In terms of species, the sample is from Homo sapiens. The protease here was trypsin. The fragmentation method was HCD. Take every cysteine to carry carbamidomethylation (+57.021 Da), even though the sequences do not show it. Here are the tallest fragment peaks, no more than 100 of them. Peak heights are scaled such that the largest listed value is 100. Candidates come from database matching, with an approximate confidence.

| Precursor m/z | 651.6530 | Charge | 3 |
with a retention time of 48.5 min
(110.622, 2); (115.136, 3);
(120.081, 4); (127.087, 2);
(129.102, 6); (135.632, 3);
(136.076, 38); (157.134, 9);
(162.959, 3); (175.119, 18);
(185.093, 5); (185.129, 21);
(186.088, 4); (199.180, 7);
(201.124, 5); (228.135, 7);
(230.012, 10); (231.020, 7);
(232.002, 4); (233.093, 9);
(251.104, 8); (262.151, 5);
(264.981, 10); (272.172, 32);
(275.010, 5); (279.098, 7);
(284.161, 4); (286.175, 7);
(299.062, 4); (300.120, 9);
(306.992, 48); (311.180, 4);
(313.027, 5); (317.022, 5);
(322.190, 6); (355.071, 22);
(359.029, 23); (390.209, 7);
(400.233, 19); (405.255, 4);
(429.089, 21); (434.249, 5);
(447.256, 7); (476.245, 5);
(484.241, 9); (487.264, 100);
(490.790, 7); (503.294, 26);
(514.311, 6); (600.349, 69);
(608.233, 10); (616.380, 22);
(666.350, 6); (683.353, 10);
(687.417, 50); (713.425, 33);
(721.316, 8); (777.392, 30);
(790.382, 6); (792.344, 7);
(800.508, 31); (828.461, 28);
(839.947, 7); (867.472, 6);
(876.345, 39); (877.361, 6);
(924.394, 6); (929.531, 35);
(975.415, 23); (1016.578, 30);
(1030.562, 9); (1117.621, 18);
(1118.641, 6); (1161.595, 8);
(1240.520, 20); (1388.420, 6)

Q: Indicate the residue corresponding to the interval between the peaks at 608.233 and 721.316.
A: A residue mass of 113.084, that of leucine or isoleucine (L/I), matches the observed gap of 113.083.

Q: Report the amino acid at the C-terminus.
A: Arginine [R].

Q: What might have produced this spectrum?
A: YDGSGQIAMTTN[+0.9840]LLSQPR
Conf.: 99%

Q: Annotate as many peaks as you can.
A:
y1 175.12
y2 272.17
y3 400.23
y4 487.26
y5 600.35
y7 828.46
y9 1030.56
y10 1161.60
b2 279.10
b6 608.23
b7 721.32
b12 1240.52
a2 251.10
imm. Y 136.08

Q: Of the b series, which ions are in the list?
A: b2, b6, b7 and b12.

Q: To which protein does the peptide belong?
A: Low-density lipoprotein receptor-related protein 2 (LRP2, P98164), residues 2621 to 2638.

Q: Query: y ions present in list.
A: y1, y2, y3, y4, y5, y7, y9 and y10.